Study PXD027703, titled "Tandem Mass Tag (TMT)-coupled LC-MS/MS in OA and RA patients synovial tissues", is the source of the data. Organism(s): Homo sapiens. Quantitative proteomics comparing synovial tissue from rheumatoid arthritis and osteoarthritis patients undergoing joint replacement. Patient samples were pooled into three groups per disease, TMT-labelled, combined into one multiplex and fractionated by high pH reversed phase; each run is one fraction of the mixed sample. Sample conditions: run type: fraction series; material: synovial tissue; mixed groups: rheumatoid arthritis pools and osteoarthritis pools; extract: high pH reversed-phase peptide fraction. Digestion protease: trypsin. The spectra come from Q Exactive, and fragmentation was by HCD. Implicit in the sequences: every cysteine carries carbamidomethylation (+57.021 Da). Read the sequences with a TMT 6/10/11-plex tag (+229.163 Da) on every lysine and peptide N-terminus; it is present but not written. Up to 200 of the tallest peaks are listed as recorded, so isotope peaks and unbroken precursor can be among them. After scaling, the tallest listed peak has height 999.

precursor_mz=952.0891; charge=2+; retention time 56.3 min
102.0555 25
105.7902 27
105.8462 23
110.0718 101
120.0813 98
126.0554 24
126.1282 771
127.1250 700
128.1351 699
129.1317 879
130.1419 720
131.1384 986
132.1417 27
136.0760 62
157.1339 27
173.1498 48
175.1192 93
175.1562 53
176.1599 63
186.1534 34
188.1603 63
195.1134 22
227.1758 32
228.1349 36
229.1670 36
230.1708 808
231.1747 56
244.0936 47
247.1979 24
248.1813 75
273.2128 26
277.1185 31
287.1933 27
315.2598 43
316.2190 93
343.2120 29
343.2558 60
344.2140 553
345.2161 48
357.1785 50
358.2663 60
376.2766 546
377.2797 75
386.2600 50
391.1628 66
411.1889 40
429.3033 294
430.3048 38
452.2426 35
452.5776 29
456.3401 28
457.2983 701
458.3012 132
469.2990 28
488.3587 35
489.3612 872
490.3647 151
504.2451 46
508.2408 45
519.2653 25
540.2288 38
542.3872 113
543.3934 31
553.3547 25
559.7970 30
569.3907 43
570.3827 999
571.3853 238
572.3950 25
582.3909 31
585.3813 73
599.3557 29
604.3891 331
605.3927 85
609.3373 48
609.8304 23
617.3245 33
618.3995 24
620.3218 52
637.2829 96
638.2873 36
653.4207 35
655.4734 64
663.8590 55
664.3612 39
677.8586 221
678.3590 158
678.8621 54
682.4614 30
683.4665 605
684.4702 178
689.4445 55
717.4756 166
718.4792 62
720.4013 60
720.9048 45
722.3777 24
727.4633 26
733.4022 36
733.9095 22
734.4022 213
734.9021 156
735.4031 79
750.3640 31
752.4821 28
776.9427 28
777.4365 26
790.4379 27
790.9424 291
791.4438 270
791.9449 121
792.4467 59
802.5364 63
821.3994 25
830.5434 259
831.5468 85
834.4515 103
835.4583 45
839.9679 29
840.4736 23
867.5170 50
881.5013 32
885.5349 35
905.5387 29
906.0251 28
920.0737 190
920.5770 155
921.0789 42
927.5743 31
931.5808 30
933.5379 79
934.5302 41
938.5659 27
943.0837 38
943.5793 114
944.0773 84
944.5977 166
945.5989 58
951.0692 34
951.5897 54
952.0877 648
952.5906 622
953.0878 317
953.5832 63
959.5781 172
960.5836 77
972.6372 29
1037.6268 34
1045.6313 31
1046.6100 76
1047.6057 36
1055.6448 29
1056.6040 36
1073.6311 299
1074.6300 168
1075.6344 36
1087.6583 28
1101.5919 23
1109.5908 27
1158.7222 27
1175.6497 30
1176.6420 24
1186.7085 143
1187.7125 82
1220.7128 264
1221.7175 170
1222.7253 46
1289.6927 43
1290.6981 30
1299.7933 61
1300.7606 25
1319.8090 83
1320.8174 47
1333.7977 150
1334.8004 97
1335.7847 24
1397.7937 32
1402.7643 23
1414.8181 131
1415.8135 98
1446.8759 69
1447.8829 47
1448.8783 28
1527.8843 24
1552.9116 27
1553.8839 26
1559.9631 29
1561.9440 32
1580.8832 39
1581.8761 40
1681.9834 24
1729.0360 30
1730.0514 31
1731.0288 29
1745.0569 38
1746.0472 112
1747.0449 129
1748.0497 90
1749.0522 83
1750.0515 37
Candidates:
1. NLLIFENLIDLK	near certain
Modified residues: only the fixed ones | Molecular formula: C84[13C]8H153N17[15N]2O23 | Monoisotopic mass: 1902.1596 Da | Matched intensity: 73% | Cleavages seen: 11 of 11 | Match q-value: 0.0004 | Order taken from the database: none
Labelled peaks: 376.2766: y1, 489.3612: y2, 604.3891: y3, 717.4756: y4, 944.5977: y6, 1220.7128: y8, 1333.7977: y9, 1446.8759: y10, 1559.9631: y11, 344.2140: b1, 457.2983: b2, 570.3827: b3, 683.4665: b4, 830.5434: b5, 959.5781: b6, 1073.6311: b7, 1186.7085: b8, 1299.7933: b9, 1414.8181: b10, 358.2663: y1-H2O, 927.5743: y6-NH3, 553.3547: b3-NH3, 1056.6040: b7-NH3, 1397.7937: b10-NH3, 316.2190: a1, 429.3033: a2, 542.3872: a3, 655.4734: a4, 802.5364: a5, 931.5808: a6, 1045.6313: a7, 943.0837: precursor-H2O++, 943.5793: precursor-NH3++, 952.0877: precursor++, 227.1758: internal-LL, 228.1349: internal-NL, 244.0936: internal-EN, 277.1185: internal-FE, 357.1785: internal-ENL, 391.1628: internal-FEN, 504.2451: internal-IFEN, 102.0555: imm E, 120.0813: imm F, 230.1708: whole tag, 126.1282: reporter, 127.1250: reporter, 128.1351: reporter, 129.1317: reporter, 130.1419: reporter, 131.1384: reporter, 132.1417: reporter M+1, 231.1747: whole tag M+1, 345.2161: b1 M+1, 377.2797: y1 M+1, 430.3048: a2 M+1, 458.3012: b2 M+1, 490.3647: y2 M+1, 543.3934: a3 M+1, 571.3853: b3 M+1, 605.3927: y3 M+1, 684.4702: b4 M+1, 718.4792: y4 M+1, 831.5468: b5 M+1, 944.0773: precursor-NH3++ M+1, 945.5989: y6 M+1, 952.5906: precursor++ M+1, 953.0878: precursor++ M+2, 953.5832: precursor++ M+3, 960.5836: b6 M+1, 1074.6300: b7 M+1, 1075.6344: b7 M+2, 1187.7125: b8 M+1, 1221.7175: y8 M+1, 1222.7253: y8 M+2, 1334.8004: y9 M+1, 1415.8135: b10 M+1, 1447.8829: y10 M+1, 1448.8783: y10 M+2